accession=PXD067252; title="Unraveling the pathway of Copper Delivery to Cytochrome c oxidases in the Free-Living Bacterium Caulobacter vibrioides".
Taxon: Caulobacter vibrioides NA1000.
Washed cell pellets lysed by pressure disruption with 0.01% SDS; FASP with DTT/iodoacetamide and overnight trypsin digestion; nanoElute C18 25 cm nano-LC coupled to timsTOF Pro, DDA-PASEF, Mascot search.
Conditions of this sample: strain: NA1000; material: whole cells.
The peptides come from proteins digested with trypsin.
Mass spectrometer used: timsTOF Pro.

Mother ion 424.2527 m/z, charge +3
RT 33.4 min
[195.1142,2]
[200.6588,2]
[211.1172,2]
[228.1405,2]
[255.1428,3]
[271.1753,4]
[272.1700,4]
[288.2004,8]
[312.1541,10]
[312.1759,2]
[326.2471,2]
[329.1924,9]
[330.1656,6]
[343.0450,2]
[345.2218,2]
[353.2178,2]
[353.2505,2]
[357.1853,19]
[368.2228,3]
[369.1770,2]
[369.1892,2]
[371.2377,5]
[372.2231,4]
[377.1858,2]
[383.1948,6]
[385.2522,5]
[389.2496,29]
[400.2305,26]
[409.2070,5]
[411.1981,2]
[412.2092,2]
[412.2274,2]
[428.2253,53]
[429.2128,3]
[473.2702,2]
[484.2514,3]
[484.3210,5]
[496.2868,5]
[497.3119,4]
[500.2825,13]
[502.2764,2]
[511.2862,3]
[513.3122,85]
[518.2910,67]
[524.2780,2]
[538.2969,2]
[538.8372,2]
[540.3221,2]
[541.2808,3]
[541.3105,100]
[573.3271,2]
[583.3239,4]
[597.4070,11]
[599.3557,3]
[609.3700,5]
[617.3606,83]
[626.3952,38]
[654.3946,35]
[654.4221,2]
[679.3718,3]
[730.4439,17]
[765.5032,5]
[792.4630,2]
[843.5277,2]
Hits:
* RAEALIVETLR	99%
Mods: none
Elemental formula: C55H99N17O17
Monoisotopic mass: 1269.7405 Da
Cleavages seen: 7 of 10
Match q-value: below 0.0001
Protein: Alanine--tRNA ligase (alaS, Q9A5C1)
Residues: 343-353
Taxon: Caulobacter vibrioides
Order not fixed by the main ion series: R1-E3, L10-R11
Assignments: b2-NH3 = 211.1172; y2-NH3 = 271.1753; y2 = 288.2004; int(VET-H2O) = 312.1541; a3 = 329.1924; int(VET) = 330.1656; b3 = 357.1853; b7-H2O++ = 368.2228; y3-H2O = 371.2377; y3-NH3 = 372.2231; y3 = 389.2496; a4 = 400.2305; b4-NH3 = 411.1981; b4 = 428.2253; y4-H2O = 500.2825; a5 = 513.3122; y4 = 518.2910; b5-NH3 = 524.2780; b5 = 541.3105; y5-H2O = 599.3557; y5 = 617.3606; a6 = 626.3952; b6 = 654.3946; y6 = 730.4439; y7 = 843.5277